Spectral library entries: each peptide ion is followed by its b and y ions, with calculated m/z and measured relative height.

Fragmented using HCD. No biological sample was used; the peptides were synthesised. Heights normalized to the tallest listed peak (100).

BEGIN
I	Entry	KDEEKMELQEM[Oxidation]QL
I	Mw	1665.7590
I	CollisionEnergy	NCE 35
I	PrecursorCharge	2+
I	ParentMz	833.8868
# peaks
132.102/37.26 [y1] 244.129/74.52 [b2]
260.160/90.23 [y2] 373.172/49.03 [b3]
407.196/74.52 [y3] 445.700/5.88 [b7^2+]
502.214/78.43 [b4] 536.238/13.72 [y4]
566.271/25.48 [b9^2+] 583.283/37.26 [y9^2+]
630.309/100.00 [b5] 630.792/29.40 [b10^2+]
664.297/21.57 [y5] 704.310/25.48 [b11^2+]
761.350/50.97 [b6] 768.339/9.80 [b12^2+]
777.381/7.84 [y6] 890.392/72.54 [b7]
1003.477/68.62 [b8] 1131.535/52.95 [b9]
1260.578/33.34 [b10] 1407.613/5.88 [b11]
END

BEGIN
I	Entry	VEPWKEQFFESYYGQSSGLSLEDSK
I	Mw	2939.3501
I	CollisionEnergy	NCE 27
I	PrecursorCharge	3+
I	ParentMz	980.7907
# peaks
147.113/5.06 [y1] 229.118/40.50 [b2]
234.145/18.98 [y2] 349.172/17.72 [y3]
468.238/3.80 [y9^2+] 478.214/25.32 [y4]
512.250/2.53 [b4] 575.783/5.06 [y11^2+]
591.298/18.98 [y5] 596.295/3.80 [b9^2+]
604.294/2.53 [y12^2+] 660.817/3.80 [b10^2+]
678.330/49.37 [y6] 685.825/16.46 [y13^2+]
704.333/8.86 [b11^2+] 767.357/2.53 [y14^2+]
769.388/3.80 [b6] 785.864/5.06 [b12^2+]
791.415/15.19 [y7] 848.436/46.83 [y8]
867.396/6.33 [b13^2+] 875.394/5.06 [y16^2+]
895.907/5.06 [b14^2+] 897.446/11.40 [b7]
935.468/54.44 [y9] 959.936/3.80 [b15^2+]
1003.452/7.59 [b16^2+] 1022.500/77.20 [y10]
1044.515/12.66 [b8] 1150.559/17.72 [y11]
1191.583/12.66 [b9] 1207.580/100.00 [y12]
1320.626/8.86 [b10] 1356.627/26.59 [y23^2+]
1370.643/44.31 [y13] 1407.658/7.59 [b11]
1533.707/5.06 [y14] 1570.721/7.59 [b12]
1620.739/8.86 [y15] 1733.785/5.06 [b13]
END

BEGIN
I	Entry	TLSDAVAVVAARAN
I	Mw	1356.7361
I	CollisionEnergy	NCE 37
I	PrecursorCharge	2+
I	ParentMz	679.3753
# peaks
133.061/3.00 [y1] 204.098/4.00 [y2]
215.139/43.99 [b2] 302.171/7.00 [b3]
360.199/9.00 [y3] 417.198/10.00 [b4]
431.236/16.00 [y4] 488.235/12.00 [b5]
502.273/35.01 [y5] 587.304/4.00 [b6]
601.342/56.01 [y6] 658.341/2.00 [b7]
700.410/46.00 [y7] 771.447/100.00 [y8]
870.516/34.01 [y9] 941.553/18.99 [y10]
1056.580/11.00 [y11] 1143.612/37.01 [y12]
END

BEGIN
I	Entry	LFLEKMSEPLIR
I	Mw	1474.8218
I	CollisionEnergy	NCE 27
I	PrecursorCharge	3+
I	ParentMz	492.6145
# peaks
175.119/5.00 [y1] 249.674/18.01 [y4^2+]
261.160/27.00 [b2] 288.203/4.00 [y2]
374.244/2.00 [b3] 401.287/5.00 [y3]
487.279/36.01 [y8^2+] 498.340/42.99 [y4]
503.286/4.00 [b4] 551.800/17.00 [y9^2+]
608.342/100.00 [y10^2+] 627.382/5.00 [y5]
681.876/62.01 [y11^2+] 714.414/25.00 [y6]
762.422/1.00 [b6] 845.455/24.00 [y7]
849.454/2.00 [b7] 973.550/8.00 [y8]
978.496/2.00 [b8] 1102.593/2.00 [y9]
END

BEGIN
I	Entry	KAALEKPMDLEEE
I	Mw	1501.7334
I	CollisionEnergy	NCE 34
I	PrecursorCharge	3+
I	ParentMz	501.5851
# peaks
148.060/100.00 [y1] 200.139/6.00 [b2]
271.176/7.00 [b3] 277.103/5.00 [y2]
384.261/9.00 [b4] 435.249/3.00 [b8^2+]
492.763/22.00 [b9^2+] 513.303/16.00 [b5]
549.305/12.00 [b10^2+] 613.826/11.00 [b11^2+]
641.398/7.00 [b6] 678.347/4.00 [b12^2+]
869.491/4.00 [b8] 984.518/4.00 [b9]
END

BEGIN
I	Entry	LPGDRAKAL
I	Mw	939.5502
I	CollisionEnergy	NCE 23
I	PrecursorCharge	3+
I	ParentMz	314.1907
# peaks
132.102/4.00 [y1] 203.139/5.00 [y2]
365.714/12.00 [y7^2+] 405.235/5.00 [b8^2+]
414.240/100.00 [y8^2+] 673.399/2.00 [y6]
730.421/9.00 [y7]
END

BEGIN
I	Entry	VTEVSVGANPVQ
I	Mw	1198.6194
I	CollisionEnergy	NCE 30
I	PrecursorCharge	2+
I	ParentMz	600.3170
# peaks
147.076/100.00 [y1] 201.123/18.01 [b2]
246.145/9.00 [y2] 330.166/14.00 [b3]
343.198/40.99 [y3] 457.241/9.00 [y4]
516.266/6.00 [b5] 585.299/7.00 [y6]
615.335/4.00 [b6] 672.356/3.00 [b7]
743.393/5.00 [b8] 771.400/4.00 [y8]
857.436/18.01 [b9] 954.489/1.00 [b10]
END

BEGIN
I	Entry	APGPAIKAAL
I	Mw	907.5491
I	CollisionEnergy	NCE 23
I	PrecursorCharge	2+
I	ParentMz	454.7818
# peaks
132.102/7.00 [y1] 169.097/16.00 [b2]
203.139/5.00 [y2] 226.119/9.00 [b3]
274.176/1.00 [y3] 323.171/2.00 [b4]
342.226/14.00 [y7^2+] 353.716/4.00 [b8^2+]
370.737/26.00 [y8^2+] 389.235/7.00 [b9^2+]
394.208/1.00 [b5] 402.271/6.00 [y4]
419.263/100.00 [y9^2+] 507.293/5.00 [b6]
515.355/5.00 [y5] 586.392/8.00 [y6]
635.388/3.00 [b7] 683.445/12.00 [y7]
706.425/5.00 [b8] 740.466/36.01 [y8]
777.462/8.00 [b9] 837.519/2.00 [y9]
END

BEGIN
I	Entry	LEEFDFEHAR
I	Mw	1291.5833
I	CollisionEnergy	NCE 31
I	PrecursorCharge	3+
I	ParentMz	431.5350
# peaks
175.119/41.99 [y1] 192.111/12.00 [y3^2+]
243.134/45.00 [b2] 246.156/54.00 [y2]
256.632/4.00 [y4^2+] 330.167/48.00 [y5^2+]
372.177/4.00 [b3] 383.215/100.00 [y3]
387.680/45.00 [y6^2+] 461.214/54.00 [y7^2+]
512.258/79.00 [y4] 525.736/15.00 [y8^2+]
590.257/7.00 [y9^2+] 659.326/77.00 [y5]
774.353/85.99 [y6] 921.421/36.01 [y7]
1050.464/2.00 [y8]
END

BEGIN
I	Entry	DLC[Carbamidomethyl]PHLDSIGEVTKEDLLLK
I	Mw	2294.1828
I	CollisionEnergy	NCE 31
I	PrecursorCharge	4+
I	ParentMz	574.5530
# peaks
147.113/25.00 [y1] 229.118/26.78 [b2]
260.197/17.86 [y2] 373.281/3.57 [y3]
389.149/7.14 [b3] 429.768/7.14 [y7^2+]
480.292/10.71 [y8^2+] 486.365/10.71 [y4]
529.826/14.28 [y9^2+] 594.348/1.79 [y10^2+]
601.392/5.36 [y5] 604.003/100.00 [y16^3+]
622.858/23.22 [y11^2+] 623.261/1.79 [b5]
636.354/75.00 [y17^3+] 679.401/5.36 [y12^2+]
689.698/64.31 [y18^3+] 722.917/10.71 [y13^2+]
730.435/17.86 [y6] 780.430/17.86 [y14^2+]
836.972/28.56 [y15^2+] 847.906/5.36 [b15^2+]
858.529/12.50 [y7] 905.501/19.64 [y16^2+]
938.404/1.79 [b8] 954.028/1.79 [y17^2+]
959.577/16.08 [y8] 1058.646/3.57 [y9]
1108.509/3.57 [b10] 1244.710/5.36 [y11]
END

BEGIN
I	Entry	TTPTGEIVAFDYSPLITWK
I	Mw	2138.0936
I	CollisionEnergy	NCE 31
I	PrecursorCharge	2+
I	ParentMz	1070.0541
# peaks
147.113/14.00 [y1] 203.103/13.00 [b2]
300.155/18.01 [b3] 333.192/35.01 [y2]
401.203/13.00 [b4] 434.240/87.99 [y3]
458.225/5.00 [b5] 547.324/36.01 [y4]
587.267/15.00 [b6] 660.408/4.00 [y5]
700.351/14.00 [b7] 757.461/97.02 [y6]
799.420/6.00 [b8] 844.493/37.01 [y7]
870.457/4.00 [b9] 969.006/11.00 [y17^2+]
1007.556/42.99 [y8] 1017.525/2.00 [b10]
1019.530/2.00 [y18^2+] 1122.583/45.00 [y9]
1132.552/1.00 [b11] 1269.651/64.99 [y10]
1340.688/100.00 [y11] 1439.757/62.99 [y12]
1552.841/21.00 [y13] 1681.884/4.00 [y14]
1738.905/8.00 [y15] 1839.953/5.00 [y16]
1937.005/3.00 [y17]
END

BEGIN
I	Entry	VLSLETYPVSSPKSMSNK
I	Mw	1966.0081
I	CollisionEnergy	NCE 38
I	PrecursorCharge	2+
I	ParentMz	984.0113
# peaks
147.113/4.00 [y1] 213.160/43.99 [b2]
261.156/3.00 [y2] 300.192/32.01 [b3]
348.188/10.00 [y3] 479.228/4.00 [y4]
566.260/21.00 [y5] 581.300/10.00 [y11^2+]
694.355/5.00 [y6] 791.408/72.02 [y7]
878.440/23.00 [y8] 965.472/35.01 [y9]
1064.541/10.00 [y10] 1161.593/100.00 [y11]
1324.657/14.00 [y12] 1425.704/13.00 [y13]
END

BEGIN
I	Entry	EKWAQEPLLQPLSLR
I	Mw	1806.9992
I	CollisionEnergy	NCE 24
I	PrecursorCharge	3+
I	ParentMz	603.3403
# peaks
175.119/1.00 [y1] 288.203/1.00 [y2]
293.190/25.00 [y5^2+] 357.219/2.00 [y6^2+]
375.235/5.00 [y3] 413.761/1.00 [y7^2+]
435.211/5.00 [b7^2+] 488.319/3.00 [y4]
491.753/4.00 [b8^2+] 515.261/1.00 [b4]
518.829/8.00 [y9^2+] 548.295/7.00 [b9^2+]
585.372/100.00 [y5] 612.325/5.00 [b10^2+]
643.320/3.00 [b5] 713.430/21.00 [y6]
772.362/6.00 [b6] 826.515/8.00 [y7]
982.499/13.00 [b8] 1036.651/2.00 [y9]
1095.583/6.00 [b9] 1223.642/3.00 [b10]
END